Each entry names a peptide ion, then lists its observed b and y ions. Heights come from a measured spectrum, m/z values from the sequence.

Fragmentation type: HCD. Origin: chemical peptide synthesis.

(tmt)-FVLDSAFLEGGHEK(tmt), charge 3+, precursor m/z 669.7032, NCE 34
{1365.725, 10} b11; {1308.704, 4} b10; {1251.682, 14} b9
{1145.615, 5} y8; {1122.640, 16} b8; {1009.556, 72} b7
{998.547, 19} y7; {885.463, 55} y6; {862.487, 100} b6
{816.417, 13} b13 2+; {815.936, 4} y13 2+; {791.450, 29} b5
{766.401, 5} y12 2+; {756.420, 89} y5; {751.896, 9} b12 2+
{709.859, 3} y11 2+; {704.418, 43} b4; {699.399, 29} y4
{652.346, 14} y10 2+; {642.377, 32} y3; {608.830, 3} y9 2+
{589.391, 16} b3; {573.311, 16} y8 2+; {505.318, 85} y2
{499.777, 31} y7 2+; {476.307, 17} b2; {443.235, 34} y6 2+
{378.714, 85} y5 2+; {377.239, 13} b1; {376.276, 63} y1
{350.203, 32} y4 2+; {321.692, 78} y3 2+

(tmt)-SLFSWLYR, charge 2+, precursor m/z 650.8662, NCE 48
{984.530, 4} y7; {963.550, 1} b6; {871.446, 7} y6
{850.466, 9} b5; {724.378, 7} y5; {664.387, 88} b4
{637.346, 7} y4; {577.355, 68} b3; {451.266, 11} y3
{430.286, 66} b2; {338.182, 19} y2; {317.202, 64} b1
{175.119, 100} y1

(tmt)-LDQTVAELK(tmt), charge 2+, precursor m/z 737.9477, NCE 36
{1132.641, 18} y8; {1099.620, 21} b8; {1017.614, 46} y7
{986.536, 39} b7; {889.556, 25} y6; {857.493, 18} b6
{788.508, 21} y5; {786.456, 29} b5; {689.440, 32} y4
{687.387, 39} b4; {618.402, 21} y3; {586.340, 18} b3
{489.360, 46} y2; {458.281, 100} b2; {376.276, 86} y1
{343.254, 43} b1

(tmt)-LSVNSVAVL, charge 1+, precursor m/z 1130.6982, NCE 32
{999.604, 55} b8; {900.535, 100} b7; {829.498, 71} b6
{730.430, 72} b5; {643.398, 39} b4; {529.355, 32} b3
{430.286, 35} b2; {343.254, 27} b1

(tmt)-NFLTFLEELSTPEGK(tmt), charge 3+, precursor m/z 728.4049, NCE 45
{1094.608, 14} b7; {965.566, 23} b6; {852.482, 73} b5
{847.472, 8} y6; {760.440, 9} y5; {705.413, 100} b4
{659.393, 91} y4; {604.366, 65} b3; {562.340, 49} y3
{491.282, 79} b2; {433.297, 76} y2; {376.276, 25} y1
{344.213, 62} b1; {330.200, 10} y4 2+

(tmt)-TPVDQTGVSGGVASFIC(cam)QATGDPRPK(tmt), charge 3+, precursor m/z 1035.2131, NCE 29
{1471.789, 1} y11; {1398.743, 2} b13; {1387.211, 1} y25 2+
{1358.705, 3} y10; {1327.706, 2} b12; {1231.637, 2} y22 2+
{1228.637, 3} b11; {1198.674, 1} y9; {1171.616, 1} b10
{1114.594, 2} b9; {1070.616, 2} y8; {1039.039, 1} y18 2+
{1027.562, 6} b8; {999.578, 2} y7; {928.494, 3} b7
{871.472, 2} b6; {853.448, 1} y13 2+; {770.425, 3} b5
{726.482, 32} y4; {679.856, 1} y10 2+; {642.366, 10} b4
{527.339, 2} b3; {473.328, 6} y2; {363.745, 100} y4 2+
{331.218, 9} b1

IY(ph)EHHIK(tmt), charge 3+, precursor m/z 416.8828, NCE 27
{760.281, 5} b5; {626.419, 7} y3; {623.223, 11} b4
{568.279, 100} y6 2+; {489.360, 22} y2; {486.164, 3} b3
{446.764, 10} y5 2+; {437.186, 1} b6 2+; {382.242, 12} y4 2+
{380.644, 8} b5 2+; {376.276, 33} y1; {357.121, 6} b2
{313.713, 16} y3 2+

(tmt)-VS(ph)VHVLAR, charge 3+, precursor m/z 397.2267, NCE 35
{595.367, 13} y5; {458.309, 100} y4; {366.686, 7} b4 2+
{359.240, 77} y3; {329.239, 8} b1; {298.187, 23} y5 2+
{246.156, 16} y2; {175.119, 35} y1

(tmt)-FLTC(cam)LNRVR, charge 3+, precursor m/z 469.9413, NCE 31
{864.485, 10} b5; {751.401, 49} b4; {657.415, 8} y5
{617.352, 32} b8 2+; {591.370, 53} b3; {567.818, 84} b7 2+
{516.293, 25} y8 2+; {490.323, 60} b2; {459.751, 8} y7 2+
{430.288, 9} y3; {409.227, 5} y6 2+; {377.239, 39} b1
{329.211, 7} y5 2+; {274.187, 14} y2; {215.648, 7} y3 2+
{175.119, 100} y1

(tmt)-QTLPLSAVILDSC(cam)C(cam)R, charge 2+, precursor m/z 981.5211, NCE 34
{1604.813, 7} y14; {1503.766, 4} y13; {1390.682, 52} y12
{1380.830, 12} b11; {1293.629, 3} y11; {1265.803, 2} b10
{1180.545, 9} y10; {1152.719, 7} b9; {1093.513, 7} y9
{1039.635, 14} b8; {1022.476, 6} y8; {940.567, 9} b7
{923.407, 10} y7; {869.529, 8} b6; {810.323, 9} y6
{782.497, 13} b5; {697.239, 9} y5; {695.844, 2} y12 2+
{669.413, 4} b4; {582.212, 93} y4; {572.361, 100} b3
{495.180, 2} y3; {459.276, 68} b2; {358.229, 48} b1
{335.150, 4} y2; {175.119, 9} y1